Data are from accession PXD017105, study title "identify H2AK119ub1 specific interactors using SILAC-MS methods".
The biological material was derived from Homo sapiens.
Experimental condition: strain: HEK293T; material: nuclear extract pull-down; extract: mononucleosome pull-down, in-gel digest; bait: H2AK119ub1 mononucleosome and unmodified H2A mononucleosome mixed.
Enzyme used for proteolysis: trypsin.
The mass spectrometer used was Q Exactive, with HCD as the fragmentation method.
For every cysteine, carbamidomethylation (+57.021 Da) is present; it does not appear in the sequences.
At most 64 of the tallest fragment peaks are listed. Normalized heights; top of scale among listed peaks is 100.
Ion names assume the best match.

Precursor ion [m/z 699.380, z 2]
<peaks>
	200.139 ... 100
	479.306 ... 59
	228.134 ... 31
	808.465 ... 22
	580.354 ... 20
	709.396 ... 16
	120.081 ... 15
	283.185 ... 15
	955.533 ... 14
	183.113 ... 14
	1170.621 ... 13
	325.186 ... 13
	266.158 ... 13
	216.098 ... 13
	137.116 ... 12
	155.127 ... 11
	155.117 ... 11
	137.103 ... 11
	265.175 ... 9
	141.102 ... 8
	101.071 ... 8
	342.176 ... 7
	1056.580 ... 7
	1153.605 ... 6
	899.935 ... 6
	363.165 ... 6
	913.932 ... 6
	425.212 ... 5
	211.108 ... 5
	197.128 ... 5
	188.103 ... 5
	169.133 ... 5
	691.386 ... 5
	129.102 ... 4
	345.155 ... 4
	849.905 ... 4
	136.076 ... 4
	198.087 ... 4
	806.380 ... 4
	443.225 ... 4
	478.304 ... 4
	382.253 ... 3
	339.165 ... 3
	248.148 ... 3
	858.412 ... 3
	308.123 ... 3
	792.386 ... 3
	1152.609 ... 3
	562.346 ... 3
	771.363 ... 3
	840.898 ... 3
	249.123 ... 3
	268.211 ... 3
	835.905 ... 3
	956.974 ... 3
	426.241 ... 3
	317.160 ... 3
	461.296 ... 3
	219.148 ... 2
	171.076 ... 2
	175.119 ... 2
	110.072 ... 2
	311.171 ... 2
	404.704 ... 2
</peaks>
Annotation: 155.127 = y1+ | 283.185 = y2+ | 382.253 = y3+ | 479.306 = y4+ | 580.354 = y5+ | 709.396 = y6+ | 808.465 = y7+ | 955.533 = y8+ | 1056.580 = y9+ | 1170.621 = y10+ | 228.134 = b2+ | 342.176 = b3+ | 443.225 = b4+ | 137.116 = y1-H2O+ | 265.175 = y2-H2O+ | 266.158 = y2-NH3+ | 461.296 = y4-H2O+ | 562.346 = y5-H2O+ | 691.386 = y6-H2O+ | 1152.609 = y10-H2O+ | 1153.605 = y10-NH3+ | 211.108 = b2-NH3+ | 425.212 = b4-H2O+ | 200.139 = a2+ | 169.133 = int. PV-CO | 188.103 = int. NT-CO | 197.128 = int. PV | 198.087 = int. NT-H2O | 216.098 = int. NT | 249.123 = int. TF | 325.186 = int. PVQ | 345.155 = int. NTF-H2O | 363.165 = int. NTF | 101.071 = imm. Q | 120.081 = imm. F
Candidate sequences:
* NINTFVETPVQK(+8) (secure)
Modifications: a heavy SILAC label on K12
Explained intensity: 79%
Cleavages seen: 10 of 11
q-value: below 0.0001
Protein's organism: Homo sapiens
Stretches of unproven order: N1-I2